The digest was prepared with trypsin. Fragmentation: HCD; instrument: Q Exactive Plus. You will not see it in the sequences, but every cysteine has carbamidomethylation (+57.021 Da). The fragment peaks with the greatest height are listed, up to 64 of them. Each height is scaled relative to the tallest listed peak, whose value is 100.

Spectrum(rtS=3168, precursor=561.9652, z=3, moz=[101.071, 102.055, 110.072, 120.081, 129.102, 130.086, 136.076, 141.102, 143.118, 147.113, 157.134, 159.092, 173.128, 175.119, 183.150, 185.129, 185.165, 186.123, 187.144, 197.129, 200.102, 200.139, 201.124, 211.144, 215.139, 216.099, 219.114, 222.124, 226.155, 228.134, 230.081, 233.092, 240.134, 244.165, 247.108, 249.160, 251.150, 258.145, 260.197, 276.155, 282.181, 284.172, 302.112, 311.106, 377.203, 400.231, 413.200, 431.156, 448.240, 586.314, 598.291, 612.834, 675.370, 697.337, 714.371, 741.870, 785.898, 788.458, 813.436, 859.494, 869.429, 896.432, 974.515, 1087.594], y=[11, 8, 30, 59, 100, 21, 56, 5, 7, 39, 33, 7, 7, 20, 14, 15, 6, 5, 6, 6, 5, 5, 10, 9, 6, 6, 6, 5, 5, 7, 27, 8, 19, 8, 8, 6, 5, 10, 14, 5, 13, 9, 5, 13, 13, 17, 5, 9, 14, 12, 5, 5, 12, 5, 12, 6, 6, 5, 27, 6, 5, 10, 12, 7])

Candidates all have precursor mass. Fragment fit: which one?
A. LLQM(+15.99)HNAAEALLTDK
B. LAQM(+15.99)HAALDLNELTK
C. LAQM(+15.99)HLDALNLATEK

C, namely LAQM(+15.99)HLDALNLATEK.

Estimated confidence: 99%
Fragment ions: 129.102 -> y1-H2O | 147.113 -> y1 | 157.134 -> a2 | 110.072 -> H immonium | 130.086 -> y1-NH3 | 185.129 -> b2 | 448.240 -> y4 | 377.203 -> y3 | 974.515 -> y9 | 675.370 -> y6 | 101.071 -> Q immonium | 258.145 -> y2-H2O | 896.432 -> b8 | 102.055 -> E immonium | 1087.594 -> y10 | 741.870 -> y13-NH3++ | 785.898 -> y14++ | 859.494 -> y8 | 413.200 -> b7++ | 276.155 -> y2 | 788.458 -> y7 | 612.834 -> y11++